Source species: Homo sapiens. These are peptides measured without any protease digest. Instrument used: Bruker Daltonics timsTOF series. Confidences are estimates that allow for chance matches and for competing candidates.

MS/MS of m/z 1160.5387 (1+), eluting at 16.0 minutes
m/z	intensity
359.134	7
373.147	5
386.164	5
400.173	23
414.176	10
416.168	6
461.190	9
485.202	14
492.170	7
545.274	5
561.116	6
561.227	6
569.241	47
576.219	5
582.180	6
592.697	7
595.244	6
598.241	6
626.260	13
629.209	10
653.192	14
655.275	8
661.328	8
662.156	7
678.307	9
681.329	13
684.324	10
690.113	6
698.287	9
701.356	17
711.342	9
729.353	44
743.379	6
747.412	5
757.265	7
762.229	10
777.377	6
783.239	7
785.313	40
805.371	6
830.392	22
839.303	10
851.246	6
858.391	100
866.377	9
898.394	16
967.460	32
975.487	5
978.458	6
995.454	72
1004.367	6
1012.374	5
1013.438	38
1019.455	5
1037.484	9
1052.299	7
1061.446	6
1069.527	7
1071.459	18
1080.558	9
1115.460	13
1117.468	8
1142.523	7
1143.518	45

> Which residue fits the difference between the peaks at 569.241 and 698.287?
The peaks are 129.046 apart, matching glutamate (E) with residue mass 129.043.

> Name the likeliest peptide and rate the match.
VYISEHEHF
Estimated confidence: confident, 99%
Other possibilities: none

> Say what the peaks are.
* 414.176 = y3-H2O
* 569.241 = y4
* 698.287 = y5
* 701.356 = a6
* 711.342 = b6-H2O
* 729.353 = b6
* 785.313 = y6
* 830.392 = a7
* 858.391 = b7
* 898.394 = y7
* 967.460 = a8
* 995.454 = b8
* 1061.446 = y8
* 1142.523 = prec-H2O
* 1143.518 = prec-NH3

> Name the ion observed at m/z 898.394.
mz=898.394; ion=y7; description=the last 7 residues (ISEHEHF), charge 1+